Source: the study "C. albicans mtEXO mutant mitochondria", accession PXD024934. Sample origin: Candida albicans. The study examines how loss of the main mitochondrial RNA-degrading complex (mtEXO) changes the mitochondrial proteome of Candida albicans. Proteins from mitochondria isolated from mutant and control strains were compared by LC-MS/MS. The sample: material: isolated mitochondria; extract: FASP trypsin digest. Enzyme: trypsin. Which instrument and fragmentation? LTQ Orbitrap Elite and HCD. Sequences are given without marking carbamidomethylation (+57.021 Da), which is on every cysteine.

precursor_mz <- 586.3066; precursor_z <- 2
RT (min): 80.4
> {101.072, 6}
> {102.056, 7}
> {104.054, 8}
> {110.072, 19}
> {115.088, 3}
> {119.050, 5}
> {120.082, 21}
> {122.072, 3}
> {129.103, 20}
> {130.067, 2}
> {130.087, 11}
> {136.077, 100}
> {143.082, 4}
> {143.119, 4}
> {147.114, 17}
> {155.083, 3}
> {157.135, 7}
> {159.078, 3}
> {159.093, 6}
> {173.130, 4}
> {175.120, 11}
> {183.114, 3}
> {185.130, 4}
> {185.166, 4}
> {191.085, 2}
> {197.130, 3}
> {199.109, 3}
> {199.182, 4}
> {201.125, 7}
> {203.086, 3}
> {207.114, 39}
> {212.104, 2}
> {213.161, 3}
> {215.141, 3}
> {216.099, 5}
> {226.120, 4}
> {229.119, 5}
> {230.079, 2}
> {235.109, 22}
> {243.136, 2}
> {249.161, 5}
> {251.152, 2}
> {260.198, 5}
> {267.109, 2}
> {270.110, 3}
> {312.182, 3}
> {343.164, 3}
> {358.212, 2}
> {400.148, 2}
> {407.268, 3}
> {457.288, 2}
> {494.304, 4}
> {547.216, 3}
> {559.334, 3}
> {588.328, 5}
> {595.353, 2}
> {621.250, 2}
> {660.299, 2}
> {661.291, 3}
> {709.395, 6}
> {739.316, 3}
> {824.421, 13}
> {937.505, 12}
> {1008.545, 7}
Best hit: YALDNTSFIK (prob. 0.99)
Intensity explained: 66% | Cleavages seen: 9 of 9 | Protein: Mitochondrial outer membrane protein porin (POR1, P83781) | Protein's organism: Candida albicans | Measured neutral mass: 1170.599 Da
Interpreted peaks:
> {101.072, 6} <?>
> {102.056, 7} <?>
> {104.054, 8} <?>
> {110.072, 19} <?>
> {115.088, 3} <?>
> {119.050, 5} <?>
> {120.082, 21} <imm. F>
> {122.072, 3} <?>
> {129.103, 20} <y1-H2O>
> {130.067, 2} <?>
> {130.087, 11} <y1-NH3>
> {136.077, 100} <imm. Y>
> {143.082, 4} <?>
> {143.119, 4} <?>
> {147.114, 17} <y1>
> {155.083, 3} <?>
> {157.135, 7} <internal AL-CO>
> {159.078, 3} <?>
> {159.093, 6} <?>
> {173.130, 4} <?>
> {175.120, 11} <?>
> {183.114, 3} <?>
> {185.130, 4} <internal AL>
> {185.166, 4} <?>
> {191.085, 2} <?>
> {197.130, 3} <?>
> {199.109, 3} <?>
> {199.182, 4} <?>
> {201.125, 7} <internal LD-CO>
> {203.086, 3} <?>
> {207.114, 39} <a2>
> {212.104, 2} <?>
> {213.161, 3} <?>
> {215.141, 3} <?>
> {216.099, 5} <internal NT>
> {226.120, 4} <?>
> {229.119, 5} <internal LD>
> {230.079, 2} <internal DN>
> {235.109, 22} <b2>
> {243.136, 2} <?>
> {249.161, 5} <?>
> {251.152, 2} <?>
> {260.198, 5} <y2>
> {267.109, 2} <?>
> {270.110, 3} <?>
> {312.182, 3} <?>
> {343.164, 3} <internal LDN>
> {358.212, 2} <?>
> {400.148, 2} <?>
> {407.268, 3} <y3>
> {457.288, 2} <?>
> {494.304, 4} <y4>
> {547.216, 3} <?>
> {559.334, 3} <?>
> {588.328, 5} <?>
> {595.353, 2} <y5>
> {621.250, 2} <?>
> {660.299, 2} <b6-H2O>
> {661.291, 3} <b6-NH3>
> {709.395, 6} <y6>
> {739.316, 3} <?>
> {824.421, 13} <y7>
> {937.505, 12} <y8>
> {1008.545, 7} <y9>